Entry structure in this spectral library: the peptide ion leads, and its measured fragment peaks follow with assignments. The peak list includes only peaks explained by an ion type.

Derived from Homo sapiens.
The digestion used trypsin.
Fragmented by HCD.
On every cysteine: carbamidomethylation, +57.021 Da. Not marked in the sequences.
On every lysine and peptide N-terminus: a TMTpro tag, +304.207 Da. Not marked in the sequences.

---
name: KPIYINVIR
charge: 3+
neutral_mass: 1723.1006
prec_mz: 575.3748
mzs: [136.0755, 158.0922, 175.1188, 271.1764, 288.2034, 305.2156, 369.2633, 374.2071, 474.3318, 484.2868, 501.3132, 555.8628, 601.3334, 612.4056, 614.3955, 669.4267, 700.4020, 710.4540, 718.9598, 777.4592, 890.5463, 970.5737, 987.5966]
intensities: [8, 5, 43, 6, 4, 11, 25, 9, 17, 7, 4, 28, 5, 11, 6, 27, 7, 4, 4, 12, 5, 5, 100]
ion: ["Y immonium", "y1-17", "y1", "y2-17", "y2", "cleaved tag", "b1^2+", "int PIY", "b3^2+", "y4-17", "y4", "b4^2+", "int PIYIN", "b5^2+", "y5", "b6^2+", "int PIYINV", "b7-17^2+", "b7^2+", "y6", "y7", "y8-17", "y8"]
Match confidence: 99%

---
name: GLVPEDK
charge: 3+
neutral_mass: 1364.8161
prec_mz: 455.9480
mzs: [199.1077, 227.1026, 305.2154, 334.2416, 342.1295, 362.2375, 387.7210, 396.7260, 447.3267, 451.3216, 475.3214, 546.3965, 566.3482, 574.3897, 677.3804, 695.3906, 792.4428]
intensities: [29, 15, 9, 2, 6, 41, 3, 15, 32, 26, 100, 16, 47, 48, 8, 37, 11]
ion: ["int PE-28", "int PE", "cleaved tag", "a1", "int PED", "b1", "y4-18^2+", "y4^2+", "a2", "y1", "b2", "a3", "y2", "b3", "y3-18", "y3", "y4"]
Match confidence: 99%

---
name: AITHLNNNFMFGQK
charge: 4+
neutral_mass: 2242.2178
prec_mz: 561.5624
mzs: [110.0713, 120.0807, 305.2152, 364.2253, 451.3207, 477.7886, 534.8094, 583.3174, 590.3847, 591.8309, 636.4008, 665.3638, 727.4442]
intensities: [31, 100, 15, 11, 32, 11, 15, 10, 8, 33, 14, 14, 9]
ion: ["H immonium", "F immonium", "cleaved tag", "b4^2+", "y1", "b6^2+", "b7^2+", "b8-17^2+", "b3", "b8^2+", "y3", "b9^2+", "b4"]
Match confidence: 98%